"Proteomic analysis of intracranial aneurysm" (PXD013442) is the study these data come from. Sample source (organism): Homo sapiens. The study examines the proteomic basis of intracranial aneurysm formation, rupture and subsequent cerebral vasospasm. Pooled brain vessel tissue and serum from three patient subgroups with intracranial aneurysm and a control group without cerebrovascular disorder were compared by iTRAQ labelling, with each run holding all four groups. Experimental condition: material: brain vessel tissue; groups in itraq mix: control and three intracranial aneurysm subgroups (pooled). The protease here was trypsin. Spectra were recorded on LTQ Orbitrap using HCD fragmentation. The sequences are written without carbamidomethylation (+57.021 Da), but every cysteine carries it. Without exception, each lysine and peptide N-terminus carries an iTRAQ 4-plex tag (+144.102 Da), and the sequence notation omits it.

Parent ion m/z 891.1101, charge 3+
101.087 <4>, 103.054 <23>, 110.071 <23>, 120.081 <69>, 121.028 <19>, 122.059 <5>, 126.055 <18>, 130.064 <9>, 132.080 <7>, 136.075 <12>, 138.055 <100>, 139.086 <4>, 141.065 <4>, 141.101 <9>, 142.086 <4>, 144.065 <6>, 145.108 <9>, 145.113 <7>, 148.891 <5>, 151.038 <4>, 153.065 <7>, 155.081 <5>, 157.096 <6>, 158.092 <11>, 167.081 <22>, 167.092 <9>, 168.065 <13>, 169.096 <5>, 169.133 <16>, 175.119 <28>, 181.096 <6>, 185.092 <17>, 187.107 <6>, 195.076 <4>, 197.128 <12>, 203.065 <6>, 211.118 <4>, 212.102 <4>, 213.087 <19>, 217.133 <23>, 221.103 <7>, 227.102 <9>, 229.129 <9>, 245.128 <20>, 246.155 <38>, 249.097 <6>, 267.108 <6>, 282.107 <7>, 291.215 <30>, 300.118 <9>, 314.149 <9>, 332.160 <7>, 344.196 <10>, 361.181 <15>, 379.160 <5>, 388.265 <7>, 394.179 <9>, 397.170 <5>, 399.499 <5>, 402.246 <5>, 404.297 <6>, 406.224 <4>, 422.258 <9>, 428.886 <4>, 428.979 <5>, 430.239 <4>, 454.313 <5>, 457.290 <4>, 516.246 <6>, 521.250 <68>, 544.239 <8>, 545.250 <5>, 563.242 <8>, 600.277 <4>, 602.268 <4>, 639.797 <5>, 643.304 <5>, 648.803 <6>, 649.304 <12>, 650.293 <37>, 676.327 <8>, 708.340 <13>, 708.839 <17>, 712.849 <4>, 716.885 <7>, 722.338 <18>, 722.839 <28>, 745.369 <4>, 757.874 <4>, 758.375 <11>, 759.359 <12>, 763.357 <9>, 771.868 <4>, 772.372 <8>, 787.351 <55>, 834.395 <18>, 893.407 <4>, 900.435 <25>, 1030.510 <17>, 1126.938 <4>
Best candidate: FNDEHIPDSPFVVPVASLSDDAR [0.99]
PTMs: only the fixed ones | Molecular formula: C116[13C]3H179N30[15N]O39 | Mass error: +1.4 ppm | Matched intensity: 46% | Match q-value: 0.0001 | Protein: Filamin-C (FLNC, Q14315) | Organism: Homo sapiens | Residues whose order the peaks leave open: F1-N2, P7-S9, P14-V15, S19-D20
Assignments:
- y(1), 175.119
- y(2), 246.155
- y(3), 361.181
- y(3)^2+, 181.096
- y(5), 563.242
- y(6), 676.327
- y(7), 763.357
- y(8), 834.395
- y(10), 1030.510
- b(2), 406.224
- b(3), 521.250
- b(4), 650.293
- b(5), 787.351
- b(5)^2+, 394.179
- b(6), 900.435
- b(9)^2+, 600.277
- b(10)^2+, 648.803
- b(11)^2+, 722.338
- b(12)^2+, 771.868
- y(1)-17, 158.092
- y(2)-17, 229.129
- b(10)-18^2+, 639.797
- a(5), 759.359
- internal PDS-18, 282.107
- internal PDS, 300.118
- internal SPF-18, 314.149
- internal SPF, 332.160
- internal PFV, 344.196
- internal PDSP, 397.170
- internal PDSPF, 544.239
- H immonium, 110.071
- F immonium, 120.081
- b(11)^2+ isotope, 722.839